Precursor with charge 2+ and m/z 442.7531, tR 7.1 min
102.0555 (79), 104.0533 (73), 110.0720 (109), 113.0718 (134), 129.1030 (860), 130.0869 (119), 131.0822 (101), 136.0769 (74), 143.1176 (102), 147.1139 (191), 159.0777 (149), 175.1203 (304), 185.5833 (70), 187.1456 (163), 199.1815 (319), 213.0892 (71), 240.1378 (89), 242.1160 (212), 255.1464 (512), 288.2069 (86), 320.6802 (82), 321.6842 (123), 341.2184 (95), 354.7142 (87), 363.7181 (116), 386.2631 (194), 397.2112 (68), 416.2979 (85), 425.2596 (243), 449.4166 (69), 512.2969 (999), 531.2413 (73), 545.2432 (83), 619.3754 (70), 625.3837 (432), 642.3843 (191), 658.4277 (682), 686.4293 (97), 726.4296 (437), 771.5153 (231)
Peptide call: GTTISHLR, firm, 99%
PTMs: none | Formula: C37H65N13O12 | Monoisotopic mass: 883.4876 Da | Precursor error: +4.6 ppm | Matched intensity: 40% | Backbone bonds with an ion: 6 of 7 | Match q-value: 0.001 | Observed mass: 883.492 Da | Order not shown by the fragments: G1-T2
What each peak is: 110.0720 = immonium H | 131.0822 = a2 | 159.0777 = b2 | 175.1203 = y1 | 242.1160 = b3-H2O | 288.2069 = y2 | 354.7142 = y6-H2O++ | 363.7181 = y6++ | 425.2596 = y3 | 512.2969 = y4 | 625.3837 = y5 | 726.4296 = y6

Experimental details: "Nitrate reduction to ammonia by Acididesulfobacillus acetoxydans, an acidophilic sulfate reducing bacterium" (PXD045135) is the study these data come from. Sample origin: Acididesulfobacillus acetoxydans. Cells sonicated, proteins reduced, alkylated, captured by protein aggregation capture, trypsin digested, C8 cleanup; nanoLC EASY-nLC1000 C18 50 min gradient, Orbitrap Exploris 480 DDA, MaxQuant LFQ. Sample details: strain: DSM 29876; material: cells; medium: anoxic basal medium with glycerol and yeast extract; time: mid-exponential phase; treatment: sulfate as electron acceptor (20 mM sulfate). Cleaved with trypsin. Instrument: Orbitrap Exploris 480; fragmentation: HCD.